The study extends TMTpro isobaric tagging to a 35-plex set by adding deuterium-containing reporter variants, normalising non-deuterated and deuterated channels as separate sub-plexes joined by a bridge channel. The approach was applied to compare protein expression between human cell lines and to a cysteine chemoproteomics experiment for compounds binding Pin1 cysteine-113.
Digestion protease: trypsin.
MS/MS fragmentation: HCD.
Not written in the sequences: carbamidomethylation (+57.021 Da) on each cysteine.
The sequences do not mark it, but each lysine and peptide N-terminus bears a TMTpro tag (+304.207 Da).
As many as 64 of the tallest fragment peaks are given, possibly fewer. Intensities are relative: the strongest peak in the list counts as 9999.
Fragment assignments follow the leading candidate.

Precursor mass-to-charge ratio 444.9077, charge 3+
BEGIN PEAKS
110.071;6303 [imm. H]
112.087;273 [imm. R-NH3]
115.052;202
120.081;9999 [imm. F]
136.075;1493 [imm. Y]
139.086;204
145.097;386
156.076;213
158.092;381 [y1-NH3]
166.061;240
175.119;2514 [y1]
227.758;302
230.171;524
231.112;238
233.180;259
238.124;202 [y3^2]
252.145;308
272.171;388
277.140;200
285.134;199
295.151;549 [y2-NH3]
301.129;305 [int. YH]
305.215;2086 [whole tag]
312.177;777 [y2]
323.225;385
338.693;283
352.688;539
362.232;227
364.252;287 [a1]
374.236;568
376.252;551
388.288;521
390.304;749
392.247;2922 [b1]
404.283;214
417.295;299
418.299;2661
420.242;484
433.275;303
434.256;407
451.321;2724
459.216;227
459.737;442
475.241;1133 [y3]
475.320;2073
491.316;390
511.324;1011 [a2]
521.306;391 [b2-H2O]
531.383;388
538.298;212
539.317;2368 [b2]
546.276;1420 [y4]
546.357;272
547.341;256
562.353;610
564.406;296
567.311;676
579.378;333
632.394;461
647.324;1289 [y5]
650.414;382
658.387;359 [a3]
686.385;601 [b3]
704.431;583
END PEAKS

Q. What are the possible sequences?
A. SFFTAYHR, probability 99%

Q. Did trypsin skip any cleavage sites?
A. None were missed.

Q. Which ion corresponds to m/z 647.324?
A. Ion y5 is the peak at m/z 647.324: the last 5 residues (TAYHR), charge 1+.

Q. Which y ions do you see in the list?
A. y1, y2, y3, y4 and y5.